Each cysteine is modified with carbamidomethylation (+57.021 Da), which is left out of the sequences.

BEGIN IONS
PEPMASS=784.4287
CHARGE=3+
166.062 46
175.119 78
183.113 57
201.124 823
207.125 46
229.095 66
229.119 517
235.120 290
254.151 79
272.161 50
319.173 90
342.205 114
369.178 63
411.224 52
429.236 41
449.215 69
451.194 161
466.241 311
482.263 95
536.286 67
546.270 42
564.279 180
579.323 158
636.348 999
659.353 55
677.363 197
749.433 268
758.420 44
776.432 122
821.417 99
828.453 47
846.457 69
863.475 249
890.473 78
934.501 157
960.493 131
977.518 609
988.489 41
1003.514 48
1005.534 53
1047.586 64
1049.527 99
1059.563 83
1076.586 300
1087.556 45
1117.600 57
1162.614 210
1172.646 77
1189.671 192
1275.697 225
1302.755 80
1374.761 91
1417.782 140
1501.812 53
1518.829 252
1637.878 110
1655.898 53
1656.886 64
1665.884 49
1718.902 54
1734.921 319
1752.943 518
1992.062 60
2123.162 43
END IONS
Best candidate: DLLSAVPHTDILVNNLGIFGSR, 99%
PTMs: none; Formula: C105H171N29O32; Share of listed intensity explained: 88%; Cleavages seen: 18 of 21; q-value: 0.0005; Protein match: 3-oxoacyl-[acyl-carrier-protein] reductase FabG (fabG15, A0ABY3ZCI7); Taxon: Streptomyces rimosus; Order not fixed by the main ion series: D1-L2, A5-V6, G20-S21
Assignments:
636.348  y6
201.124  a2
977.518  y9
1752.943  y16
229.119  b2
1734.921  y16-H2O
466.241  y4
1076.586  y10
235.120  PH internal
749.433  y7
1518.829  y14
863.475  y8
1275.697  b12
1162.614  b11
677.363  PHTDIL internal
1189.671  y11
564.279  PHTDI internal
451.194  PHTD internal
579.323  y5
934.501  b9
1417.782  y13
960.493  y9-NH3
342.205  b3
1637.878  y15-H2O
1049.527  b10
482.263  b5-H2O
1374.761  b13
319.173  y3
1059.563  y10-NH3
1302.755  y12
254.151  LSA-H2O internal
175.119  y1
1172.646  y11-NH3
449.215  y4-NH3
229.095  NN internal
1992.062  y19-H2O
1501.812  y14-NH3
1655.898  y15
411.224  b4-H2O
272.161  LSA internal
828.453  y15^2
207.125  PH-CO internal
2123.162  y20
429.236  b4

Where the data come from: Organism of origin: Streptomyces rimosus subsp. rimosus. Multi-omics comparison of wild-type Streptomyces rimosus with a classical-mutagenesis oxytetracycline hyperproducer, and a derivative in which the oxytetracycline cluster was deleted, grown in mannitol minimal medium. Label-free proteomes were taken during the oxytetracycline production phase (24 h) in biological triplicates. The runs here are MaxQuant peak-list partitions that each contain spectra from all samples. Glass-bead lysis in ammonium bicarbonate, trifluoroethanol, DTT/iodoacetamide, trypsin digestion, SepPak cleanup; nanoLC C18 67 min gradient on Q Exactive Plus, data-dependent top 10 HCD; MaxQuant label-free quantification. Recorded for this sample: material: cells. Proteins were subjected to digestion with trypsin. Fragment peaks have been charge-reduced to 1+ wherever their charge could be determined.